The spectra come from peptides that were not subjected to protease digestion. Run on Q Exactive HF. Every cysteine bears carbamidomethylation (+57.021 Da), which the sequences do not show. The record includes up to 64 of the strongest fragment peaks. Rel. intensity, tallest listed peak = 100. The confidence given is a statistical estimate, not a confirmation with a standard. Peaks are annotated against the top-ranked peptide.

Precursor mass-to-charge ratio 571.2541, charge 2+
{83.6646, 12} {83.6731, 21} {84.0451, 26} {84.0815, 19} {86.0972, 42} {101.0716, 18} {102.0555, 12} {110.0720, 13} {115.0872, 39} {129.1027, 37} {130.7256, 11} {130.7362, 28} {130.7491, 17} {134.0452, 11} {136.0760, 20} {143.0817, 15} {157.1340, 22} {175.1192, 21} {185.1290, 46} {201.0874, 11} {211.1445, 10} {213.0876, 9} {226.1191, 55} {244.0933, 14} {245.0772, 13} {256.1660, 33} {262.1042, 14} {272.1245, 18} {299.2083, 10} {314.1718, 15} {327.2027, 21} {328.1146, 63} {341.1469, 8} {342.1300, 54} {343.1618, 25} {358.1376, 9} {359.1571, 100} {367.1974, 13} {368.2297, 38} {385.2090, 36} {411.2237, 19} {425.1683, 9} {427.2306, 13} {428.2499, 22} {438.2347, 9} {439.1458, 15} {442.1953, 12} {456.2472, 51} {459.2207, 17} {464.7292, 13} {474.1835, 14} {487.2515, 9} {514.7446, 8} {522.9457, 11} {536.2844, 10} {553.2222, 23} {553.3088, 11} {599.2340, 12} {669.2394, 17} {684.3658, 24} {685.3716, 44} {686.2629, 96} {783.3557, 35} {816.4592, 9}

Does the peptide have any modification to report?
No, nothing to report.

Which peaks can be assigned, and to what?
134.05 (y1 +D), 262.10 (y2 +Q), 359.16 (y3 +P), 474.18 (y4 +D), 686.26 (y6 +PD), 185.13 (b2 +LA), 256.17 (b3 +A), 327.20 (b4 +A), 456.25 (b5 +E), 783.36 (b8 +PDD), 244.09 (y2-H2O), 245.08 (y2-NH3), 341.15 (y3-H2O), 342.13 (y3-NH3), 669.24 (y6-NH3), 438.23 (b5-H2O), 157.13 (a2), 299.21 (a4), 428.25 (a5), 115.09 (internal AA-CO), 143.08 (internal AA), 201.09 (internal AE), 213.09 (internal PD), 226.12 (internal PQ), 272.12 (internal AAE), 328.11 (internal PDD), 343.16 (internal AAAE), 425.17 (internal PDDP), 84.05 (imm. E-H2O), 86.10 (imm. L/I), 101.07 (imm. Q), 102.06 (imm. E)

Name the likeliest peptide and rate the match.
LAAAEPDDPQD (prob. 0.99)

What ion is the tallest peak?
m/z 359.1571 corresponds to y3, i.e. the last 3 residues (PQD), charge 1+.

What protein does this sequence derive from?
Ubiquitin-conjugating enzyme E2 K (UBE2K, P61086), residues 117 to 127.